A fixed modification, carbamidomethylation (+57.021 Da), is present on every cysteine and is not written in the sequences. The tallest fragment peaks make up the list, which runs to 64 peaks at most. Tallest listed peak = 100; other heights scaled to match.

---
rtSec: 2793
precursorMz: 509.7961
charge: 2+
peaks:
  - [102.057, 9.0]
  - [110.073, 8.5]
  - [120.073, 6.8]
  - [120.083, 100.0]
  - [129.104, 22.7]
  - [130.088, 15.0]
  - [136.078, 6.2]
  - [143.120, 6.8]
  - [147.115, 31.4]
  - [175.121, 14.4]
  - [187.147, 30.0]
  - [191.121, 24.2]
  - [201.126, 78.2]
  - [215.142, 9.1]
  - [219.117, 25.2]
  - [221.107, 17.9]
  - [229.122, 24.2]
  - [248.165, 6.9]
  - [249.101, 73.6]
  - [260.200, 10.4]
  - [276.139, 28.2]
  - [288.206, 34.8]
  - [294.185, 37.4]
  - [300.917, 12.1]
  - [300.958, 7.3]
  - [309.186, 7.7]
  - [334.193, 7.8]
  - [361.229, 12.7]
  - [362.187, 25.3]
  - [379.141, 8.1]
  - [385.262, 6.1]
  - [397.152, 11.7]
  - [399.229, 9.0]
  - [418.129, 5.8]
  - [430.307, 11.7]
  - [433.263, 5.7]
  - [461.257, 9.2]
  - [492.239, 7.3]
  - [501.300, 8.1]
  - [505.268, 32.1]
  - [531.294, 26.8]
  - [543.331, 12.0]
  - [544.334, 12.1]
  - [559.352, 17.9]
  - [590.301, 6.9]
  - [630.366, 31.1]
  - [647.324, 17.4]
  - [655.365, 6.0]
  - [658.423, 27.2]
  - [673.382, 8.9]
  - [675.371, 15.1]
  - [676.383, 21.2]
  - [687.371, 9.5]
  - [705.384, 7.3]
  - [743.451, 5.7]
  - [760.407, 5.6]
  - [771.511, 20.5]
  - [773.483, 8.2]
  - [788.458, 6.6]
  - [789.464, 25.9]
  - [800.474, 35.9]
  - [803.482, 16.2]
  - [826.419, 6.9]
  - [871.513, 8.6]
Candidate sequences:
- FAGLVAGDIR [99%]
Calculated mass: 1017.5607 Da; Mass error: +16.6 ppm; Explained intensity: 29%; Bonds covered: 7 of 9; Precursor neutral mass: 1017.578 Da; Order not fixed by the main ion series: A6-D8
Fragment matches: 120.083 imm(F), 800.474 y8, 288.206 y2, 630.366 y6, 276.139 b3, 531.294 y5, 219.117 b2, 191.121 a2, 175.121 y1, 871.513 y9, 743.451 y7

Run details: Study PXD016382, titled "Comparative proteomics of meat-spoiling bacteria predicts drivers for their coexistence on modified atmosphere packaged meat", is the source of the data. Proteolytic enzyme: trypsin. Tandem mass spectra were obtained on Q Exactive HF-X by means of HCD fragmentation.